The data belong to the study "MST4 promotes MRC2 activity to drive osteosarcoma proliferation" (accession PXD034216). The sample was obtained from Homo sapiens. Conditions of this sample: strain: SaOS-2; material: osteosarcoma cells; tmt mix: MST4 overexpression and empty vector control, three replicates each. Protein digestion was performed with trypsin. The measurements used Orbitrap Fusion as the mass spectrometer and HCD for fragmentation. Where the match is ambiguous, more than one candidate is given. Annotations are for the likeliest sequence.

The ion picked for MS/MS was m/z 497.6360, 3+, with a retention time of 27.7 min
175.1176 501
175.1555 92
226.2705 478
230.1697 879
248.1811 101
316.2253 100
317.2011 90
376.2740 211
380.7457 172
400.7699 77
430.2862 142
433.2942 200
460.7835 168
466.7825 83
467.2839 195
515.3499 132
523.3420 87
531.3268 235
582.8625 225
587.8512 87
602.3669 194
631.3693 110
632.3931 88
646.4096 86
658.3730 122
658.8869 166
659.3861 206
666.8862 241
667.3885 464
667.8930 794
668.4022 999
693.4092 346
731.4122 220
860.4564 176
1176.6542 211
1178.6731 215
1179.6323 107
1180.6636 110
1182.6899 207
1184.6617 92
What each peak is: 175.1176 [y1 +R], 316.2253 [y3^2 +VK[TMT6plex]], 380.7457 [y4^2 +E], 587.8512 [y8^2], 317.2011 [b1 +[TMT6plex]-S], 430.2862 [b2 +L], 531.3268 [b3 +T], 602.3669 [b4 +A], 731.4122 [b5 +E], 860.4564 [b6 +E], 658.8869 [b8^2 +VK[TMT6plex]], 515.3499 [y2-NH3], 230.1697 [cleaved tag], 659.3861 [b8^2 isotope]
Suggested sequence: [TMT6plex]-SLTAEEVK[TMT6plex]R
Reliability: 0.99
PTMs: a TMT 6/10/11-plex tag on the N-terminus and a TMT 6/10/11-plex tag on K8 | Theoretical neutral mass: 1489.8870 Da | Matched intensity: 35% | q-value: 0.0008 | Protein: ATPase family AAA domain-containing protein 2 (ATAD2, Q6PL18) | Protein positions: 969-977 | Neutral mass: 1489.886 Da | Order not fixed by the main ion series: V7-K8